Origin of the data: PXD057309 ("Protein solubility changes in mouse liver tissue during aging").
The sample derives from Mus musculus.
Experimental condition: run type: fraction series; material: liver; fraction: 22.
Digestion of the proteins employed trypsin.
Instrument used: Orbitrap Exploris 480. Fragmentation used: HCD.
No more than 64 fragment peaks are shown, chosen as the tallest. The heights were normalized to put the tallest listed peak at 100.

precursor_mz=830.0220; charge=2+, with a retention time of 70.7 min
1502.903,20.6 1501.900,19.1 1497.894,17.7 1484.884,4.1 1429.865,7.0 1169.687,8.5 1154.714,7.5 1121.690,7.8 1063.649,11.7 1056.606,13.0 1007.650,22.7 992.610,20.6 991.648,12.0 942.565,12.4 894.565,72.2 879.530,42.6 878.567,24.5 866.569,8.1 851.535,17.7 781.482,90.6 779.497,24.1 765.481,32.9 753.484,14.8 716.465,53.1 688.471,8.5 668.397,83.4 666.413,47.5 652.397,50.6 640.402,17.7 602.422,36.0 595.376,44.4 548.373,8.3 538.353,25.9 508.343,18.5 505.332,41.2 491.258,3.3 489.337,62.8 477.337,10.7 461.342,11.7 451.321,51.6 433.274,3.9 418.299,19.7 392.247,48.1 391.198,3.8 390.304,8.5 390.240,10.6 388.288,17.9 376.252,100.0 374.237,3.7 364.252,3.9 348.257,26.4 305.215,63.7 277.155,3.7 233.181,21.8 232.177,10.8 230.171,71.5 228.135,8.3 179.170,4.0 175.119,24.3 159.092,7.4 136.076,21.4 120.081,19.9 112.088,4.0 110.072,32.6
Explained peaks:
y1 +K[+304.2071] 451.321
y2 +S 538.353
y3 +N 652.397
y4 +I 765.481
y5 +L 878.567
y6 +L 991.648
y7 +Y 1154.714
b1 +[+304.2071]-S 392.247
b2 +L 505.332
b3 +Y 668.397
b4 +L 781.482
b5 +L 894.565
b6 +I 1007.650
b7 +N 1121.690
y4-H2O++ 374.237
a1 364.252
a2 477.337
a3 640.402
a4 753.484
a5 866.569
LYL internal 390.240
imm. Y 136.076
whole tag 305.215
Top candidate: [+304.2071]-SLYLLINSK[+304.2071] (near certain)
PTMs: a TMTpro tag on the N-terminus and a TMTpro tag on K9
Calculated monoisotopic mass: 1658.0264 Da
Mass error: +1.8 ppm
Bond coverage: 8 of 8
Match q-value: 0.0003
From protein: Ubiquitin-protein ligase E3C (Ube3c, Q80U95)
Position in protein: 210-218
Organism: Mus musculus
Residues whose order the peaks leave open: none